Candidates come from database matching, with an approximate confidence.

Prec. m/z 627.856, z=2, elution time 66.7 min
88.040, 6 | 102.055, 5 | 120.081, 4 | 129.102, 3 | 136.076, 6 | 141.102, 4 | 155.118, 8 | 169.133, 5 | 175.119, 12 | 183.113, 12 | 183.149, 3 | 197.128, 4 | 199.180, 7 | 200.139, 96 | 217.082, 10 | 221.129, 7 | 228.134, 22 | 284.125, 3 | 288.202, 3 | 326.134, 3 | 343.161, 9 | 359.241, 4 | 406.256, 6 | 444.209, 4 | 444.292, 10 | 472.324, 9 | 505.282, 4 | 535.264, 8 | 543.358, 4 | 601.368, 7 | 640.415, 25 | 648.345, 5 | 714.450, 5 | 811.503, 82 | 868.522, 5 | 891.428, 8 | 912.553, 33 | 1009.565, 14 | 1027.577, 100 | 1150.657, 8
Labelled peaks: 175.119 y1, 288.202 y2, 359.241 y3, 472.324 y4, 601.368 y5, 714.450 y6, 811.503 y7, 406.256 y7 2+, 912.553 y8, 1027.577 y9, 228.134 b2, 343.161 b3, 444.209 b4, 1009.565 y9-H2O, 505.282 y9-H2O 2+, 326.134 b3-NH3, 200.139 a2, 217.082 internal DT, 88.040 imm(D), 102.055 imm(E)
Match: NIDTPLELAIR [high, 99%]
Elemental formula: C55H95N15O18
Intensity explained: 76%
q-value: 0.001
Organism: Sordaria macrospora
Observed mass: 1253.697 Da
Stretches of unproven order: N1-I2

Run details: The sample is from Sordaria macrospora. Sample conditions: strain: R19027 (wild type); genotype: wild type; genome: PRJNA391581; material: mycelium; time: 7 days; medium: BMM liquid medium; method: trypsin digestion, pH 8. The protease used was trypsin.